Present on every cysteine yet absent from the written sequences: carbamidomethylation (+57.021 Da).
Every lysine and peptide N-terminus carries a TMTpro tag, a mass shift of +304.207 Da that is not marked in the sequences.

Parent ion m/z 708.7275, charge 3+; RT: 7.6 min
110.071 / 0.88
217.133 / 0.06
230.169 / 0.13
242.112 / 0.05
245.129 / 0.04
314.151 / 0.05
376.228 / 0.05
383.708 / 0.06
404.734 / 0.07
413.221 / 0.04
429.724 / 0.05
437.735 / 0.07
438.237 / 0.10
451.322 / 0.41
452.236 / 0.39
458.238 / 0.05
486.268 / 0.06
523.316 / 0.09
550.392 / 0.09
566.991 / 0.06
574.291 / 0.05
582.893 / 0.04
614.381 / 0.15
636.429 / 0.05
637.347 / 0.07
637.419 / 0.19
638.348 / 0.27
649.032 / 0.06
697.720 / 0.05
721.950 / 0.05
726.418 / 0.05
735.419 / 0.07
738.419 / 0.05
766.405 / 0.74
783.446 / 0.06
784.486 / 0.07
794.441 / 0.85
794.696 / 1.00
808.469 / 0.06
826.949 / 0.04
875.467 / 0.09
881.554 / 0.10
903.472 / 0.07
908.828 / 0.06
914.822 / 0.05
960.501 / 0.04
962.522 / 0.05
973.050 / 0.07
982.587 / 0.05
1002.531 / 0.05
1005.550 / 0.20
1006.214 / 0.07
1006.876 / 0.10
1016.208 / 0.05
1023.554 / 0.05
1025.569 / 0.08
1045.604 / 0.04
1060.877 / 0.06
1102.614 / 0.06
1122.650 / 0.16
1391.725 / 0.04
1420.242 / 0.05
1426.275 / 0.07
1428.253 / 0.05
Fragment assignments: 110.071: imm. H | 217.133: internal-PF-CO | 242.112: internal-PGS | 245.129: internal-PF | 451.322: y1 | 452.236: b5(2+) | 523.316: b2 | 550.392: y2 | 637.419: y3 | 638.348: b3 | 735.419: y11-NH3(2+) | 766.405: b4 | 784.486: y4 | 875.467: a5 | 881.554: y5 | 903.472: b5 | 1002.531: b6 | 1122.650: y8
Peptide matches:
#1 FADQHVPGSPFSVK, probability 0.99
Chemical formula: C86[13C]14H152N20[15N]4O26 | Calculated mass: 2123.1661 Da | Intensity explained: 45% | Source protein: Filamin-A (FLNA, P21333) | Location: 2120-2133 | Precursor neutral mass: 2123.161 Da | Residues the ladder does not order: F1-A2, P7-S9

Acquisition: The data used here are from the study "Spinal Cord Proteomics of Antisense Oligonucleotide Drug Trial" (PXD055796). Sample origin: Homo sapiens. Sample conditions: run type: fraction series; material: spinal cord tissue; extract: high-pH reversed-phase peptide fraction; fraction: 23. Enzyme used for proteolysis: trypsin. Instrument used: Orbitrap Astral. Fragmentation used: HCD.